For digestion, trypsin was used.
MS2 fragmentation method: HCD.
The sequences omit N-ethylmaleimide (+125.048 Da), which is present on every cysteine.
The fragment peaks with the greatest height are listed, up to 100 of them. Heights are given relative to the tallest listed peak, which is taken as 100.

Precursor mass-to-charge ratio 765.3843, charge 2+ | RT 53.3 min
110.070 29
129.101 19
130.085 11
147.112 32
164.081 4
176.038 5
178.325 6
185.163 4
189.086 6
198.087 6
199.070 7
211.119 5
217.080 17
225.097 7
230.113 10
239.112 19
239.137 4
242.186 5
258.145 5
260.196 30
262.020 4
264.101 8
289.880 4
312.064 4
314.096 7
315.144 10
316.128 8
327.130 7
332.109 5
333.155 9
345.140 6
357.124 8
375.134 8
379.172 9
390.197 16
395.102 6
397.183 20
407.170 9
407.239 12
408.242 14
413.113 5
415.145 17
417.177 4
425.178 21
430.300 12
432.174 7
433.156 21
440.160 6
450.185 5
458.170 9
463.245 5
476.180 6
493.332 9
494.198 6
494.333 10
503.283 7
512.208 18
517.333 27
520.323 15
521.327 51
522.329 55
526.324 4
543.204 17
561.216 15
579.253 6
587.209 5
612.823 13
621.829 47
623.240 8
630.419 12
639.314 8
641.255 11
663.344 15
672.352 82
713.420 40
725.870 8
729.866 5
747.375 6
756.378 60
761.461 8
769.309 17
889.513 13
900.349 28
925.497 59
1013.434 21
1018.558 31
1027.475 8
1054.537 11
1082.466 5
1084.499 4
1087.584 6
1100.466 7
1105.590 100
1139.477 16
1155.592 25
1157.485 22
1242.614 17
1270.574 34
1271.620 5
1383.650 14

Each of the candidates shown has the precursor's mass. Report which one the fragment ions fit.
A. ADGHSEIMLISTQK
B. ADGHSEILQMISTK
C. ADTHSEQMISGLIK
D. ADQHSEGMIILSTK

C, i.e. ADTHSEQMISGLIK. Matches among the b and y ions: 5 for A, 4 for B, 23 for C and 4 for D.

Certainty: very high
Labelled peaks:
y10	1105.590
y12++	672.352
precursor-H2O++	756.378
y11++	621.829
b12	1270.574
y1	147.112
y9	1018.558
y2	260.196
Imm-H	110.070
b8	900.349
y5	517.333
b11	1157.485
b9	1013.434
b4	425.178
a4	397.183
int TH	239.112
y1-H2O	129.101
b5	512.208
b7	769.309
int DT	217.080
b11-H2O	1139.477
y12-H2O++	663.344
b13	1383.650
y11-H2O++	612.823
y8	889.513
y4	430.300
y6	630.419
b6	641.255
y1-NH3	130.085
b4-H2O	407.170
y7	761.461
b6-H2O	623.240
int SEQ-H2O	327.130
int HS	225.097
int DT-H2O	199.070
b10	1100.466
y10-H2O	1087.584
int DT-CO	189.086
int SEQM	476.180
int SEQ	345.140
b11++	579.253
b5-H2O	494.198
b10-H2O	1082.466
int TH-CO	211.119
int ISG	258.145
y13++	729.866
y2-H2O	242.186